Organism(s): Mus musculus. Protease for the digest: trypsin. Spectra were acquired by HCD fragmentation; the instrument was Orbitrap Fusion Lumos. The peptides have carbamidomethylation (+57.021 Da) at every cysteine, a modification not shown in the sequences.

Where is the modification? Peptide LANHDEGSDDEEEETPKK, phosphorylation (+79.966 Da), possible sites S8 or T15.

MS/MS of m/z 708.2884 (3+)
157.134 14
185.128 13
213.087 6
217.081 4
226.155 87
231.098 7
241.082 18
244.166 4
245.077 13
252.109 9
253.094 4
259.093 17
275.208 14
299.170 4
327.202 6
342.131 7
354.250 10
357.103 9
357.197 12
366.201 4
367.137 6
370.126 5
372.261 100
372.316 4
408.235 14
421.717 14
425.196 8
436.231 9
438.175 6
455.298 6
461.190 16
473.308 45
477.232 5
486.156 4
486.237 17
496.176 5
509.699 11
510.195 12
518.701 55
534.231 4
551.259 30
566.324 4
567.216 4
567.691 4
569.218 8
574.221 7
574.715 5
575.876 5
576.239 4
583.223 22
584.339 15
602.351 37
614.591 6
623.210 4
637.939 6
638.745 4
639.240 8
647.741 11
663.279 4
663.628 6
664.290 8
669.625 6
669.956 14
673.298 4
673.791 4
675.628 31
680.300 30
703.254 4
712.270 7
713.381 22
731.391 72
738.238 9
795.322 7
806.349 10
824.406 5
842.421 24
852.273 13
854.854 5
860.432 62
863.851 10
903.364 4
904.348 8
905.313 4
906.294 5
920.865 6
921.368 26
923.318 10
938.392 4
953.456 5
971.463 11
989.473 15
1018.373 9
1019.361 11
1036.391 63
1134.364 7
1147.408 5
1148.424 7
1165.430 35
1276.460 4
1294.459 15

Agreement with y4 at 473.308, y6 at 731.391 and y7 at 860.432 is found for S8 but not for T15. The modification lies on S8, hence LANHDEGS[+79.9663]DDEEEETPKK.

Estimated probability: 99%
Ions assigned:
157.134  a2
185.128  b2
213.087  int(ET-H2O)
217.081  int(DE-CO)
226.155  int(PK)
231.098  int(ET)
241.082  int(EE-H2O)
245.077  int(DE)
252.109  int(NH)
253.094  int(HD)
259.093  int(EE)
275.208  y2
299.170  b3
327.202  int(TPK)
354.250  y3-H2O
357.197  y6-H2O++
366.201  y6++
367.137  int(NHD)
372.261  y3
408.235  a4
421.717  y7-H2O++
436.231  b4
438.175  int(ANHD)
455.298  y4-H2O
461.190  b9-H3PO4++
473.308  y4
486.237  y8-H2O++
496.176  int(NHDE)
518.701  b10-H3PO4++
534.231  b5-NH3
551.259  b5
567.691  b10++
583.223  b11-H3PO4++
584.339  y5-H2O
602.351  y5
623.210  b11-H2O++
647.741  b12-H3PO4++
663.279  b6-NH3
673.298  y12-H3PO4++
675.628  precursor-H3PO4+++
680.300  b6
712.270  b13-H3PO4++
713.381  y6-H2O
731.391  y6
795.322  y14-H3PO4++
806.349  b8-H3PO4
842.421  y7-H2O
860.432  y7
863.851  y15-H3PO4++
920.865  y16-H3PO4++
921.368  b9-H3PO4
971.463  y8-H2O
989.473  y8
1036.391  b10-H3PO4
1134.364  b10
1165.430  b11-H3PO4